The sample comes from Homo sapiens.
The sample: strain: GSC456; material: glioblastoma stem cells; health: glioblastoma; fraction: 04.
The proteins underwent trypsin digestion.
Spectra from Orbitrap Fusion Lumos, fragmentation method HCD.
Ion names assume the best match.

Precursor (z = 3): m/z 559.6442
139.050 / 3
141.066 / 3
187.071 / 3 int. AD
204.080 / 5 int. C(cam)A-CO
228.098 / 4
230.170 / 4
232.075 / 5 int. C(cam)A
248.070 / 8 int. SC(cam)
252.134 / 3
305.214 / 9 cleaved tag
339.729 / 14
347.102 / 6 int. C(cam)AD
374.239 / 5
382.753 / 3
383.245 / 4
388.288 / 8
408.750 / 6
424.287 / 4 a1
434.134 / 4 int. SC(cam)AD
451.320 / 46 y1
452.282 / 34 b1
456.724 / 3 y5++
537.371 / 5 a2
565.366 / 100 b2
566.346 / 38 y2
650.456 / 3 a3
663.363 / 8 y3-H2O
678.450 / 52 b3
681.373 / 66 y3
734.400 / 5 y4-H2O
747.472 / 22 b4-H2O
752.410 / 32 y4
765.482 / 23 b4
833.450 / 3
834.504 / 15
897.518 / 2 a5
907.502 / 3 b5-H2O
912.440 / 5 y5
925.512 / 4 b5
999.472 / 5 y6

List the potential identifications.
(tmtpro)-FILSC(cam)ADDK(tmtpro)
Estimated confidence: almost certain

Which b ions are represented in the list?
b1, b2, b3, b4 and b5.

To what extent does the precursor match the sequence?
+0.4 ppm, based on a calculated m/z of 559.6440.

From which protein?
Platelet-activating factor acetylhydrolase IB subunit beta (PAFAH1B1, P43034), residues 352 to 360.